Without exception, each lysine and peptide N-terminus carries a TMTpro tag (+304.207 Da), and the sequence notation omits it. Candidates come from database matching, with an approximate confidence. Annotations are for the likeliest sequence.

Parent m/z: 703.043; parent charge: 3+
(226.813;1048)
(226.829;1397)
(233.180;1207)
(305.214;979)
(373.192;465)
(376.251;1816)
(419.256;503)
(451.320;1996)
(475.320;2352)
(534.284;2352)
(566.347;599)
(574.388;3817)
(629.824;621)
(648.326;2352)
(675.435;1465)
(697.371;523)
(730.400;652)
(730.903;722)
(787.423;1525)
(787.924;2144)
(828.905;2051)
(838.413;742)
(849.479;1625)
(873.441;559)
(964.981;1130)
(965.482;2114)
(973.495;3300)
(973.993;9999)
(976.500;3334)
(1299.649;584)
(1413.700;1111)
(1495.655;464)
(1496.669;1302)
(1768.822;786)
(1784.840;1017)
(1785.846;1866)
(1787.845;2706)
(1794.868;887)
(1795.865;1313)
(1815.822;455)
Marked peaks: y1 +K at 451.320; y2 +D at 566.347; y4 +PW at 849.479; y10^2+ at 730.400; y11^2+ +N at 787.423; b1 +N at 419.256; b2 +D at 534.284; b3 +N at 648.326; b5 +PQ at 873.441; b9^2+ at 629.824; b12^2+ +PWD at 828.905; p-NH3^3+ at 697.371; tag ion at 305.214; y10^2+ isotope at 730.903; y11^2+ isotope at 787.924
Suggested sequence: NDNPQAASRPWDK (confidence 99%)
Mods: only the fixed ones
Molecular formula: C79[13C]14H145N23[15N]4O28
Monoisotopic mass: 2106.1103 Da
Explained intensity: 29%
Bond coverage: 7 of 12
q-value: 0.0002
Measured neutral mass: 2106.107 Da
Order not fixed by the main ion series: P4-Q5, A6-R9, P10-W11

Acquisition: Enzyme used for proteolysis: trypsin. Instrument: Orbitrap Fusion Lumos.